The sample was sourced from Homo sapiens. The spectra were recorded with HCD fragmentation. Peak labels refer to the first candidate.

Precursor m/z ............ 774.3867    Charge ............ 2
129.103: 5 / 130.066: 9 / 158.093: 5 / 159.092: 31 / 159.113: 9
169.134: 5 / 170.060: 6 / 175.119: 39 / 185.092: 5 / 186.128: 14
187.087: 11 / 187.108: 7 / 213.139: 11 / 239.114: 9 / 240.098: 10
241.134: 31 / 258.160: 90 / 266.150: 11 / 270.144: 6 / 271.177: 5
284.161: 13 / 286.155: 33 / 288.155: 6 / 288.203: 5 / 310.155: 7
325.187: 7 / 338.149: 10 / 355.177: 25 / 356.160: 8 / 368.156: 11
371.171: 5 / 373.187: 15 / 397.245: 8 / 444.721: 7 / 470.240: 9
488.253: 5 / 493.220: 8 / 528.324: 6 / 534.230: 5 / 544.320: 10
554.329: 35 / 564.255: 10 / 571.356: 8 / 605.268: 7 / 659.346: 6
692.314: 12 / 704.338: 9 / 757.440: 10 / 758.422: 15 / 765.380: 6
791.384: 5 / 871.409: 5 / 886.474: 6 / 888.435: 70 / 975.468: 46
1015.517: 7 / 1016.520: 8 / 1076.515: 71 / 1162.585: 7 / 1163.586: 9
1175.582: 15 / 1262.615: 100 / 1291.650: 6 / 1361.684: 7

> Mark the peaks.
158.093 = y_1-NH3, 159.092 = Imm-W, 159.113 = int VS-CO, 175.119 = y_1, 185.092 = int SP, 187.108 = int VS, 258.160 = a_2, 266.150 = int SPV-H2O, 270.144 = int SVT-H2O, 284.161 = int SPV, 286.155 = b_2, 288.155 = int SVT, 325.187 = int PVQ, 355.177 = b_3-H2O, 373.187 = b_3, 444.721 = y_8^2, 493.220 = y_4, 564.255 = y_5, 692.314 = y_6, 765.380 = parent-H2O^2, 791.384 = y_7, 871.409 = y_8-NH3, 888.435 = y_8, 975.468 = y_9, 1076.515 = y_10, 1175.582 = y_11, 1262.615 = y_12, 1361.684 = y_13

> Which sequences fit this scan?
- WVSVTSPVQASAC(+57.02)R [0.99]

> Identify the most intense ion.
Peak m/z 1262.615 -> y_12: the last 12 residues (SVTSPVQASACR), charge 1+.

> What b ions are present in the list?
b2 and b3.

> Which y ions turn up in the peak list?
y1, y4, y5, y6, y7, y8, y9, y10, y11, y12 and y13.

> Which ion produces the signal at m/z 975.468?
What appears at m/z 975.468 is y_9, namely the last 9 residues (SPVQASACR), charge 1+.